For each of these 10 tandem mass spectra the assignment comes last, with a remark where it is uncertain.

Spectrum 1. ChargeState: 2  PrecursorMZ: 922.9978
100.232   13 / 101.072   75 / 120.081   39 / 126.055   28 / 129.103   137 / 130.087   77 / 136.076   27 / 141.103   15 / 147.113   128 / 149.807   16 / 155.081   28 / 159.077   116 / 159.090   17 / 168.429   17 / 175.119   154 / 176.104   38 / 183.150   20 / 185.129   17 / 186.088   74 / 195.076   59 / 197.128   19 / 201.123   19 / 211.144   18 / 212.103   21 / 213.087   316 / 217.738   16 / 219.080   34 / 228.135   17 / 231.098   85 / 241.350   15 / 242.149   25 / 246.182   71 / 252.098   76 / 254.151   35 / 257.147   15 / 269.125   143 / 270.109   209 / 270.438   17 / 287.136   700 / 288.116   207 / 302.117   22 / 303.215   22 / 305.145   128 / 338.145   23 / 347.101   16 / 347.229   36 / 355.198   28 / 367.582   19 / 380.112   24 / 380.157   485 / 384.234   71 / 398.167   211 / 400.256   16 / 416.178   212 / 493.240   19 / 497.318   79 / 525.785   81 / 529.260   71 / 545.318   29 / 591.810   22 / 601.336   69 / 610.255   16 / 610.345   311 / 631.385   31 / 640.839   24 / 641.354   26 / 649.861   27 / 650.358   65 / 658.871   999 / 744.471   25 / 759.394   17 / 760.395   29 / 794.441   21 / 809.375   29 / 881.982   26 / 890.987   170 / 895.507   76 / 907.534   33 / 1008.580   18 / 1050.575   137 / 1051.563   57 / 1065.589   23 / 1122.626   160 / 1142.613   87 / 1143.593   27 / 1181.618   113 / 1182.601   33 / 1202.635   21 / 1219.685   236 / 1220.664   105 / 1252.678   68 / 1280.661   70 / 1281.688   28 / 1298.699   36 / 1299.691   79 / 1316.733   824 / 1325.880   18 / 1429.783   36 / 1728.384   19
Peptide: LNRLPAGGVGDMVM(+15.99)ATVK (90%)
Modified residues: oxidation on M14 | Protein: 60S ribosomal protein L23 (NCU02905, Q7SHJ9)
Marked peaks:
- parent-CH4SO++, 890.987
- b11+, 1050.575
- y1-H2O+, 129.103
- y1+, 147.113
- b12+, 1181.618
- b11++, 525.785
- b4+, 497.318
- y1-NH3+, 130.087
- b3+, 384.234
- y2+, 246.182
- b13+, 1280.661
- a13+, 1252.678
- y3+, 347.229
- b13++, 640.839
- b2+, 228.135
- y4-H2O+, 400.256

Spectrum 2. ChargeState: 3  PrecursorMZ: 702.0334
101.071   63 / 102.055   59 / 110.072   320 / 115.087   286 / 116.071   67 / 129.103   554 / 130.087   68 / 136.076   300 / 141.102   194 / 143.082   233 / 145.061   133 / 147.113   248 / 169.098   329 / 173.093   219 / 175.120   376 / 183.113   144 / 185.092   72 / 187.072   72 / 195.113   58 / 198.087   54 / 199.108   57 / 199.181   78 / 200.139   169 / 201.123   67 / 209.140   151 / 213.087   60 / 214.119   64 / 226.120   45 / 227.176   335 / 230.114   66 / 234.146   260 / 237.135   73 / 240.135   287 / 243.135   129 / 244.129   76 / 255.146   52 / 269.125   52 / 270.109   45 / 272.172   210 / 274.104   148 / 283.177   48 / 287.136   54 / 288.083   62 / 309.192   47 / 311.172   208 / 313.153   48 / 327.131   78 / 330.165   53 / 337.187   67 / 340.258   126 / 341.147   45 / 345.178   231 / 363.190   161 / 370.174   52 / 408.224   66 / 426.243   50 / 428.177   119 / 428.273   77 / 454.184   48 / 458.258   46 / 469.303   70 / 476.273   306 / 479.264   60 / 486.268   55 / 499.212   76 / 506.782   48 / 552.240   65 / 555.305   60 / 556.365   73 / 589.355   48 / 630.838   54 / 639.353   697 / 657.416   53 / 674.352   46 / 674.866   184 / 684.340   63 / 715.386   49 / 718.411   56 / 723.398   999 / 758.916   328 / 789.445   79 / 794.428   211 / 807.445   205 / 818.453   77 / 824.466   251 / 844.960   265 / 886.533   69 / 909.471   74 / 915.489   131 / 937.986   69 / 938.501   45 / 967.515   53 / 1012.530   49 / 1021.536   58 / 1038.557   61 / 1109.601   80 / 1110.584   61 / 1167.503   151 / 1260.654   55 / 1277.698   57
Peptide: AASSASSPAAPPPPPPPPSAPPR (90%)
Modified residues: none | Protein: WH2 domain-containing protein (NCU03089, Q7SCZ7)
Marked peaks:
- y15++, 723.398
- y1+, 175.120
- int. PAA, 240.135
- a2+, 115.087
- b2+, 143.082
- y2+, 272.172
- y9+, 915.489
- y11+, 1109.601
- y8+, 818.453
- y20++, 937.986
- int. PAAP, 337.187
- b3+, 230.114
- y11++, 555.305
- int. PPPPP, 486.268
- b5-H2O+, 370.174
- y2-NH3+, 255.146
- y10++, 506.782
- y9++, 458.258

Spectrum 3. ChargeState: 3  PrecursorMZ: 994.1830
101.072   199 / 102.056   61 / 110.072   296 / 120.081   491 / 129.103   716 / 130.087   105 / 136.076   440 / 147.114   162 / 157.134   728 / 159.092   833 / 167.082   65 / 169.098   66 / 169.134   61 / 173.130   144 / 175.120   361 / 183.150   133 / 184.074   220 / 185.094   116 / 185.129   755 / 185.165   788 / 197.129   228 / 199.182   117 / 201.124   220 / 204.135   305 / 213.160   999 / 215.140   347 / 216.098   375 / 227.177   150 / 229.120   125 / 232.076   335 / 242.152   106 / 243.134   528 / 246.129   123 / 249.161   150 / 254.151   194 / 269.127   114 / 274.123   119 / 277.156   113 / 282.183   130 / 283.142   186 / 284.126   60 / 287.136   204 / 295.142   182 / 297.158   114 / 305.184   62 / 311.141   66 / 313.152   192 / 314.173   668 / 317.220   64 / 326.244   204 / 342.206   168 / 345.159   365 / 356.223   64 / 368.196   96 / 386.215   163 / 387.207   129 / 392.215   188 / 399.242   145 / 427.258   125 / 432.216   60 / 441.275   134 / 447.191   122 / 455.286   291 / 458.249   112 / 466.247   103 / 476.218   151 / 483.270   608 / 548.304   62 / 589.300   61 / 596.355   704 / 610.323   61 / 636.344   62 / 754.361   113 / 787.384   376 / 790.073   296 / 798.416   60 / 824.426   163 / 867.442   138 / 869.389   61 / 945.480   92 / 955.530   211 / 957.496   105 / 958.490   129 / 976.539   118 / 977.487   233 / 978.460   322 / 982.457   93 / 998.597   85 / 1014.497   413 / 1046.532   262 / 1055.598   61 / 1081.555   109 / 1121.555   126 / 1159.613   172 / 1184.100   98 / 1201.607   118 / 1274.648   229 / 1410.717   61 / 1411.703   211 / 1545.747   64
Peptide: VIIEVNTAIPSFDGLHDITFSDLPPNR (99%)
Modified residues: none | Protein: Acetyl-CoA hydrolase (acu-8, P15937)
Marked peaks:
- b2+, 213.160
- a2+, 185.165
- y5+, 596.355
- y4+, 483.270
- immonium F, 120.081
- y18++, 1014.497
- y1+, 175.120
- immonium H, 110.072
- b4+, 455.286
- y9+, 1046.532
- y11+, 1274.648
- y12+, 1411.703
- int. NTA, 287.136
- b3+, 326.244
- y10+, 1159.613
- int. IEV, 342.206
- y3+, 386.215
- int. AIP, 282.183
- int. PSFD, 447.191
- int. NTA-H2O, 269.127
- y4-NH3+, 466.247
- b22-H2O++, 1184.100
- y8+, 945.480
- immonium E, 102.056
- y7+, 798.416

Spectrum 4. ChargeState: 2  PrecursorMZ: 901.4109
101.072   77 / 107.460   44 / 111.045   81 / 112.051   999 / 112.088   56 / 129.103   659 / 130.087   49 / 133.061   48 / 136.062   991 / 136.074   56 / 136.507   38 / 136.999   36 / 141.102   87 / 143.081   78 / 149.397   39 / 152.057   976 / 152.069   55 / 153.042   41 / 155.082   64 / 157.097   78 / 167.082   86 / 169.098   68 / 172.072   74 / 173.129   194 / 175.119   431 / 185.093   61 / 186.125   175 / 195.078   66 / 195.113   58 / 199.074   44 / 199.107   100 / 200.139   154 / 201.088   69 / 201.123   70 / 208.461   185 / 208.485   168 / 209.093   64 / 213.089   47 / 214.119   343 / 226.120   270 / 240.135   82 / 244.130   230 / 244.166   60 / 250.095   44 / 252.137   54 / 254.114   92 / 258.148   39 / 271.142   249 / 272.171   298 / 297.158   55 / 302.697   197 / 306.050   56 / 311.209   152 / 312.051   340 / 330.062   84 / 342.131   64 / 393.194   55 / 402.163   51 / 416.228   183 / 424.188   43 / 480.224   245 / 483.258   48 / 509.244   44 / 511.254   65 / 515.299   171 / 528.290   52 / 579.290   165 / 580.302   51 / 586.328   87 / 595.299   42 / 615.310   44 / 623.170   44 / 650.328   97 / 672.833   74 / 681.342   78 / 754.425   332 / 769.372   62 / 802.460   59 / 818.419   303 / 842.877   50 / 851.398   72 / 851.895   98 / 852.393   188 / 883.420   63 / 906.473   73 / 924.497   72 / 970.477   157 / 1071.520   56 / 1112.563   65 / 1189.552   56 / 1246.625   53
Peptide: VGSIGNSTTS(+79.97)PAAVSAM(+15.99)R (65%); VGSIGNSTT(+79.97)SPAAVSAM(+15.99)R (20%); VGSIGNST(+79.97)TSPAAVSAM(+15.99)R (10%)
These differ only in where the modification sits.
Protein: protein-tyrosine-phosphatase (NCU03246, Q7SCM5)
Marked peaks, taking the likeliest candidate:
- a2+, 129.103
- y1+, 175.119
- y8-CH4SO+, 754.425
- y8+, 818.419
- b3-H2O+, 226.120
- y4+, 480.224
- b3+, 244.130
- y4-CH4SO+, 416.228
- y5+, 579.290
- y6+, 650.328
- y6-CH4SO+, 586.328
- int. PAA, 240.135
- b2+, 157.097
- b6-NH3+, 511.254
- immonium R-NH3, 112.088
- y3+, 393.194
- y17-H2O++, 842.877
- b7+, 615.310

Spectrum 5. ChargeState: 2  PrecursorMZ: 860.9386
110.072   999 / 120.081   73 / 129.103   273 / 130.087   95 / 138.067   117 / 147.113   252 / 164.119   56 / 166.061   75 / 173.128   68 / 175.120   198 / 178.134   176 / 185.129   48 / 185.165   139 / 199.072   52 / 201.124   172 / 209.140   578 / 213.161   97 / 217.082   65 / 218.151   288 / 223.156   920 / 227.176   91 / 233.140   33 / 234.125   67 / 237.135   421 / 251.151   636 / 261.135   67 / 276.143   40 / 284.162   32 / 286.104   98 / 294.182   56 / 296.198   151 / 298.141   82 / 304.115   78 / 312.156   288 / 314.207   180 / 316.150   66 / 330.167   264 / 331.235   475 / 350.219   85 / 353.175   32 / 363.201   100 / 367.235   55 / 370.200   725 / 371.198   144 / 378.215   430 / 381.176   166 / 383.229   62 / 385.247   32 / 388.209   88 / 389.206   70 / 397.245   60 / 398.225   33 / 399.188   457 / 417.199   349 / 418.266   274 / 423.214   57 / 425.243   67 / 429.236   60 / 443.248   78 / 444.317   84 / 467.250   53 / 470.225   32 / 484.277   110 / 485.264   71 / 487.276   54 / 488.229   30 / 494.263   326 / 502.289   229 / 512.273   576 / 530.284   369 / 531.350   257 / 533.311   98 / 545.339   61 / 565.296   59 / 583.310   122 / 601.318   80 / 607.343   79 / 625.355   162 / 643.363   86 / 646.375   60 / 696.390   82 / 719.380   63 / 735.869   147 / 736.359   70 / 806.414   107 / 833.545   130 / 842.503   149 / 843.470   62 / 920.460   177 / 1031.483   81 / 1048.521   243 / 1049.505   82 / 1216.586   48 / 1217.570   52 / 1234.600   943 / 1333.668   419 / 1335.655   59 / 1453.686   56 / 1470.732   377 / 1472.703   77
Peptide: HIHVWQNSWGLSTR (99%)
Modified residues: none | Protein: proline--tRNA ligase (NCU04449, Q7RWB7)
Marked peaks:
- immonium H, 110.072
- y10+, 1234.600
- a2+, 223.156
- b3-H2O+, 370.200
- b2+, 251.151
- y11+, 1333.668
- y12+, 1470.732
- y9+, 1048.521
- y1+, 175.120
- y8+, 920.460
- y12++, 735.869
- y7+, 806.414
- y3+, 363.201
- y5+, 533.311
- b3+, 388.209
- int. IHV, 350.219
- y9-NH3+, 1031.483
- y6+, 719.380
- int. HVW, 423.214
- y12-NH3+, 1453.686
- b4+, 487.276
- y10-NH3+, 1217.570
- y10-H2O+, 1216.586
- b2-H2O+, 233.140

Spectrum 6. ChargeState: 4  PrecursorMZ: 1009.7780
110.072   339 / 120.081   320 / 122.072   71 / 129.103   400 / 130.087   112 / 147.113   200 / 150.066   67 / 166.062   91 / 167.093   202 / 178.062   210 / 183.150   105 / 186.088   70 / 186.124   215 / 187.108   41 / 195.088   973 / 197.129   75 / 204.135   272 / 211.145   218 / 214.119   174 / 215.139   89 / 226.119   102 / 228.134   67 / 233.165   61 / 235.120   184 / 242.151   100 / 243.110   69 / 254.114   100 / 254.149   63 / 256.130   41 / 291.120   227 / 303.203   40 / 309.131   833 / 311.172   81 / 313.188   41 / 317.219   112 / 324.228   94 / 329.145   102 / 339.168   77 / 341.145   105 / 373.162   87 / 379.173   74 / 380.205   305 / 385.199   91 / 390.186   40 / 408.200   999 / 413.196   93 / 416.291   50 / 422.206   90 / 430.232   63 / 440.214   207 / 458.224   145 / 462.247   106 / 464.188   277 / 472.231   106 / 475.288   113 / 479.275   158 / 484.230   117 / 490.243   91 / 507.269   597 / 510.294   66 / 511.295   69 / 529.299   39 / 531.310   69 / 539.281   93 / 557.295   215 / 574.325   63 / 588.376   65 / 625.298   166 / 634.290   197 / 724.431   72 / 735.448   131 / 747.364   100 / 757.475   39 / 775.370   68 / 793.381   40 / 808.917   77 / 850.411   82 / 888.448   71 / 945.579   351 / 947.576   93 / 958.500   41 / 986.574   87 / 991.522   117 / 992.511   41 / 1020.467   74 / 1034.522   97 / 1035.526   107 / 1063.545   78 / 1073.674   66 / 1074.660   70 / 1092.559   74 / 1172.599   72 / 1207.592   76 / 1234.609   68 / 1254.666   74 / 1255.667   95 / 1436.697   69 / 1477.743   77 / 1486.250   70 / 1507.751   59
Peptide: (-17.03)-QNLQKPNVEVAAQNVFNKPNGAFTGEISATQLLDLGVK (60%)
Marked peaks:
- y1-H2O+, 129.103
- immonium F, 120.081
- y1+, 147.113
- y1-NH3+, 130.087
- b9+ isotope, 1035.526
- b9+, 1034.522
- y9+, 986.574
- a3+, 311.172
- b15++, 808.917
- b3+, 339.168
- b8-NH3+, 888.448
- y5+, 531.310
- y4+, 416.291
- y19-H2O++, 958.500
- y3+, 303.203
- y7+, 757.475

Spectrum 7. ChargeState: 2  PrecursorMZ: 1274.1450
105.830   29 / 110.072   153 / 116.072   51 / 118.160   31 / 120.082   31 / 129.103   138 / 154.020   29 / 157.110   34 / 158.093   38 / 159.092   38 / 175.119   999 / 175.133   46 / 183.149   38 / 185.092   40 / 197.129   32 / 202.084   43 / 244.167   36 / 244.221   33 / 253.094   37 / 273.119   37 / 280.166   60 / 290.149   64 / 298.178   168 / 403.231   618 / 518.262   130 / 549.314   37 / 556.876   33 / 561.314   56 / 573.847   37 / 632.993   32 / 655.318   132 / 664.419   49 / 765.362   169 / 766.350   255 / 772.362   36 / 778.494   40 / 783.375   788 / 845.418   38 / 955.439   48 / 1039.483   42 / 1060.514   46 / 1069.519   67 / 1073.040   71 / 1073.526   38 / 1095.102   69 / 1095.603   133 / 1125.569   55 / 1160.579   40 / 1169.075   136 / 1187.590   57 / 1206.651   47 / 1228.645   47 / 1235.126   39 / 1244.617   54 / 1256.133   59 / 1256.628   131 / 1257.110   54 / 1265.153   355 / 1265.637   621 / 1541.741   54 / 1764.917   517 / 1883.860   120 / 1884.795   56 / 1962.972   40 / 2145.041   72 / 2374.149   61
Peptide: LPSIPRPNMSIC(+57.02)ILGDQHDIDR (99%)
Modified residues: carbamidomethylation on C12 | Protein: Large ribosomal subunit protein uL1 (crp-74, Q7RZS0)
Marked peaks:
- y1+, 175.119
- y6+, 783.375
- parent-NH3++, 1265.637
- y3+, 403.231
- b16+, 1764.917
- parent-H2O++, 1265.153
- y6-NH3+, 766.350
- y6-H2O+, 765.362
- b3+, 298.178
- immonium H, 110.072
- y20++, 1169.075
- y5+, 655.318
- y4+, 518.262
- y16+, 1883.860
- b19+, 2145.041
- b19++, 1073.040
- y2+, 290.149
- b3-H2O+, 280.166
- y19++, 1125.569
- y13+, 1541.741
- b6+, 664.419
- y8+, 955.439
- b11+, 1206.651
- y18-NH3++, 1060.514
- y20-NH3++, 1160.579
- int. PS, 185.092
- a2+, 183.149
- y1-NH3+, 158.093
- y2-NH3+, 273.119
- int. HD, 253.094
- y1-H2O+, 157.110

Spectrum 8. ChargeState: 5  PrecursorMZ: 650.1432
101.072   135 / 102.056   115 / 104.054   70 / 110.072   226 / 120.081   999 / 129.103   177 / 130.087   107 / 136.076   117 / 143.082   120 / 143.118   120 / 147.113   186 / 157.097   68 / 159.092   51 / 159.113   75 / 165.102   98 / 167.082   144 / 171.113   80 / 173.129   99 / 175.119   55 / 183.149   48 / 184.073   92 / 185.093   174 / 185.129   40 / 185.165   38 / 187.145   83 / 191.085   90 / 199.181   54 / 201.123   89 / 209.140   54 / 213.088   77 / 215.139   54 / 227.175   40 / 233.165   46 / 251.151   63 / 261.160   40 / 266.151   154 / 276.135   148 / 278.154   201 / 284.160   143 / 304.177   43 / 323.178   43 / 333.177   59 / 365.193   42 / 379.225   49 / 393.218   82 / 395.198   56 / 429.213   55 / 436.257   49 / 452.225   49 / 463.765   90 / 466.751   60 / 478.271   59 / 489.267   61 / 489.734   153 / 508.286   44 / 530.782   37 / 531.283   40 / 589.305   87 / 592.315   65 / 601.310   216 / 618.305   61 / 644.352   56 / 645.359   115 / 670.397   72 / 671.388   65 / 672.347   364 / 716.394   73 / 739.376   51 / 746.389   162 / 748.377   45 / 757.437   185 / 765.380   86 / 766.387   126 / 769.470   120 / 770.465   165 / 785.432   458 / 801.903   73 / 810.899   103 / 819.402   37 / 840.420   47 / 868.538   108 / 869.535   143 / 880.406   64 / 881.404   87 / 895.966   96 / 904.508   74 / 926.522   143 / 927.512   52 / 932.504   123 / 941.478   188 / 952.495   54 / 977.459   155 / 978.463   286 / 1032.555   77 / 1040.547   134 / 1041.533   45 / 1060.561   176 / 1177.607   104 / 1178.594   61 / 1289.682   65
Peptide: FRAPEALFQPSVLGLESGGIHVTTFNSIMK (99%)
Modified residues: none | Protein: Actin (act, P78711)
Marked peaks:
- immonium F, 120.081
- b7+, 785.432
- b6+, 672.347
- immonium H, 110.072
- b5+, 601.310
- y2+, 278.154
- y8+, 941.478
- y1+, 147.113
- a7+, 757.437
- y1-H2O+, 129.103
- b9+, 1060.561
- int. PS, 185.093
- y14++, 746.389
- int. PSV-H2O, 266.151
- int. FQ, 276.135
- int. PS-H2O, 167.082
- int. PSV, 284.160
- immonium Q, 101.072
- y9+, 1040.547
- b8+, 932.504
- int. LG-CO, 143.118
- immonium E, 102.056
- y1-NH3+, 130.087
- y10+, 1177.607
- y15++, 810.899
- int. VT-CO, 173.129
- y17++, 895.966
- int. VT, 201.123
- y10++, 589.305
- b7++, 393.218
- int. LG, 171.113
- a8+, 904.508
- y15-H2O++, 801.903
- immonium M, 104.054
- int. PS-CO, 157.097
- y5+, 592.315
- int. IH, 251.151
- b8++, 466.751
- y4+, 478.271
- a6+, 644.352
- y18++, 952.495
- y6+, 739.376
- y7+, 840.420
- int. LF-CO, 233.165
- b2+, 304.177
- int. GGIH, 365.193
- int. LF, 261.160
- b9++ isotope, 531.283
- int. AL, 185.129
- b9++, 530.782

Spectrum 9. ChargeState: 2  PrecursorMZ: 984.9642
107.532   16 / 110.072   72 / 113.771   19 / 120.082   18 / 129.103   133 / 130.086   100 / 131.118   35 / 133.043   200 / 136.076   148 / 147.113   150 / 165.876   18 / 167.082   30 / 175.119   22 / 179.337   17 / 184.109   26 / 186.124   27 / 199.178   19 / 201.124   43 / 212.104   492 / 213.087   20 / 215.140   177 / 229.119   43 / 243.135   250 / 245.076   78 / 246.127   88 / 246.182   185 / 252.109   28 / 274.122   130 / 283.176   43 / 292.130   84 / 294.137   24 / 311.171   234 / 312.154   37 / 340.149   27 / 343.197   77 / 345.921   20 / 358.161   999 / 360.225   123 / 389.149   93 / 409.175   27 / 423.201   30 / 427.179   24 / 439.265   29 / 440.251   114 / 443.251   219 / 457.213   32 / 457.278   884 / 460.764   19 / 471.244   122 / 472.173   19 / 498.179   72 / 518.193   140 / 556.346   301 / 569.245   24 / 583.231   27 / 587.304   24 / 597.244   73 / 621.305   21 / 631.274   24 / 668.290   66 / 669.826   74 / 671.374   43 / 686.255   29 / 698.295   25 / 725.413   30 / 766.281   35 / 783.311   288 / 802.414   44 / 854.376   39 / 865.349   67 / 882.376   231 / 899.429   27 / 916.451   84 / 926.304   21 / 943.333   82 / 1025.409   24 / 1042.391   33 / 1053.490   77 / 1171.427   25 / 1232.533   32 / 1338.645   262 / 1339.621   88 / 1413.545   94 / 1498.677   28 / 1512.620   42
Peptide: LEDLC(+57.02)PSTHNMDVPNVK (99%)
Modified residues: carbamidomethylation on C5 | Protein: Eukaryotic translation initiation factor 5A (tif-51, P38672)
Marked peaks:
- b3+, 358.161
- y4+, 457.278
- int. PN, 212.104
- y5+, 556.346
- y12+, 1338.645
- b2+, 243.135
- int. VPN, 311.171
- a4+, 443.251
- immonium C(cam), 133.043
- y2+, 246.182
- a2+, 215.140
- y1+, 147.113
- int. EDLC(+57.02), 518.193
- y1-H2O+, 129.103
- int. LC(+57.02), 274.122
- y3+, 360.225
- b4+, 471.244
- y4-NH3+, 440.251
- y1-NH3+, 130.086
- int. DLC(+57.02), 389.149
- int. LC(+57.02)-CO, 246.127
- y8+, 916.451
- int. ED, 245.076
- y3-NH3+, 343.197
- y12++, 669.826
- int. HNMD, 498.179
- immonium H, 110.072
- y7+, 802.414
- int. DL-CO, 201.124
- int. DL, 229.119
- y6+, 671.374
- int. DVP, 312.154
- int. PSTH, 423.201
- y4-H2O+, 439.265
- y13+, 1498.677
- int. HN, 252.109
- y8-NH3+, 899.429
- b3-H2O+, 340.149
- int. PN-CO, 184.109
- b12-H2O++, 698.295
- b5+, 631.274
- y11++, 621.305

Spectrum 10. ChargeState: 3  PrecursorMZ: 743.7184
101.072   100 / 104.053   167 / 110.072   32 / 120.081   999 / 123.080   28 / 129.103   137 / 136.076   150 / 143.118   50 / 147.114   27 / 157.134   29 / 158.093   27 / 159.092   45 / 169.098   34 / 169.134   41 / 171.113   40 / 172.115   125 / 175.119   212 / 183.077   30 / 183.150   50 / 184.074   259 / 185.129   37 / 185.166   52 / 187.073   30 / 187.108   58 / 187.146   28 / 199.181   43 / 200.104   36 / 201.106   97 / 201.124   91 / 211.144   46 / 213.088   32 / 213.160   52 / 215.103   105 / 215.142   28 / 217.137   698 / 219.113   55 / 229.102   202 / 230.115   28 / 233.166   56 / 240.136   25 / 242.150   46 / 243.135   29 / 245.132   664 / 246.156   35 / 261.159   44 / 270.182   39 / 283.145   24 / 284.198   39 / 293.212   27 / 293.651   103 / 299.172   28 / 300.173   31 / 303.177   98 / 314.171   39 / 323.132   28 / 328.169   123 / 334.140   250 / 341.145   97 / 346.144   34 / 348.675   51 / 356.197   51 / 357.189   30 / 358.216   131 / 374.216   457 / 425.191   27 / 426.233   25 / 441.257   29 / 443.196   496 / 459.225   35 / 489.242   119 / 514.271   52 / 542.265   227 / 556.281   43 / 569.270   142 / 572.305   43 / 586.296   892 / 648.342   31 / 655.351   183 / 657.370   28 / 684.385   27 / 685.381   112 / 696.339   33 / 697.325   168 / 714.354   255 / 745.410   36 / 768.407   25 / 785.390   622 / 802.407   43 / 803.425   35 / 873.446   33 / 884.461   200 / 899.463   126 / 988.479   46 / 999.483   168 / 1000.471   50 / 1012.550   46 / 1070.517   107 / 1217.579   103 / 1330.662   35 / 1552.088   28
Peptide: MLLPMVDVIFADVAQPDQAR (99%)
Modified residues: none | Protein: rRNA 2'-O-methyltransferase fibrillarin (nop-1, Q9HE26)
Marked peaks:
- immonium F, 120.081
- y5+, 586.296
- a2+, 217.137
- b2+, 245.132
- y7+, 785.390
- int. PMVD, 443.196
- y3+, 374.216
- y6+, 714.354
- int. FAD, 334.140
- int. PMVDV, 542.265
- y1+, 175.119
- int. PM, 229.102
- y8+, 884.461
- int. PMVDVI, 655.351
- y9+, 999.483
- y6-NH3+, 697.325
- immonium M, 104.053
- y5-NH3+, 569.270
- b3+, 358.216
- b8+, 899.463
- int. PMV, 328.169
- y4+, 489.242
- b6+, 685.381
- y10+, 1070.517
- int. VD, 215.103
- y5++, 293.651
- y11+, 1217.579
- immonium Q, 101.072
- int. QPD, 341.145
- int. PM-CO, 201.106
- int. VD-CO, 187.108
- int. IF-CO, 233.166
- int. FA, 219.113
- int. VI, 213.160
- int. VI-CO, 185.166
- y6-H2O++, 348.675
- int. VA-CO, 143.118
- int. LP-CO, 183.150
- int. LP, 211.144
- b9+, 1012.550
- int. IF, 261.159
- int. VA, 171.113
- int. VDV, 314.171
- int. AQ, 200.104
- y12+, 1330.662
- y2+, 246.156
- int. MVD, 346.144
- y6-H2O+, 696.339
- int. PD, 213.088
- int. AD, 187.073
- y3-NH3+, 357.189
- int. VAQ, 299.172
- y1-NH3+, 158.093

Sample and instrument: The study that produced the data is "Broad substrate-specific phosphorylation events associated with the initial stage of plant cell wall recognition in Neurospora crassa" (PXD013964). The sample analysed here came from Neurospora crassa. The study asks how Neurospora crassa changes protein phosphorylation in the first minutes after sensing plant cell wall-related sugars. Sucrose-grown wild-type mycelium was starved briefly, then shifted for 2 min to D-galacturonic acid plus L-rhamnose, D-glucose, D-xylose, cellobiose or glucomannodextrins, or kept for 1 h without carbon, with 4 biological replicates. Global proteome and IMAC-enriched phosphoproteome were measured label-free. Proteolysis was carried out with trypsin. Note that the instrument was Q Exactive.